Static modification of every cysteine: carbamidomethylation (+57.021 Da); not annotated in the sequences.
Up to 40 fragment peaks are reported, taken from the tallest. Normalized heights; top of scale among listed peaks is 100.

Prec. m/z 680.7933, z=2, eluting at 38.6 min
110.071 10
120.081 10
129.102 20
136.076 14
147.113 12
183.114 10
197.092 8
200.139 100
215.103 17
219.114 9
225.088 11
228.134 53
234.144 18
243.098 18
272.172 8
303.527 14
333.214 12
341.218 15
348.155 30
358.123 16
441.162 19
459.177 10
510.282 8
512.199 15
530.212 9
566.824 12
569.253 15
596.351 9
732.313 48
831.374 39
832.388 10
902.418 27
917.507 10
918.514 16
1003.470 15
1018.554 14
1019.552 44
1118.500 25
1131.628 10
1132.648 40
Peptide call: (+42.01)-AEDTAVYYCAR (0.85)
Modified residues: acetylation on the N-terminus
Chemical formula: C58H85N15O21S
Calculated monoisotopic mass: 1359.5765 Da
Precursor mass error: -3.3 ppm
Intensity explained: 37%
Bond coverage: 6 of 10
Measured neutral mass: 1359.572 Da
Order not shown by the fragments: A1-E2, Y8-R11
Peak labels:
136.076	Imm-Y
215.103	a2
225.088	b2-H2O
243.098	b2
358.123	b3
441.162	b4-H2O
459.177	b4
512.199	b5-H2O
530.212	b5
569.253	y4
732.313	y5
831.374	y6
902.418	y7
1003.470	y8
1118.500	y9

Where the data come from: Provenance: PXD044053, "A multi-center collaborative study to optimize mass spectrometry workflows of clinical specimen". The sample derives from Homo sapiens. Peptides were produced with trypsin as the protease. Fragmented using HCD.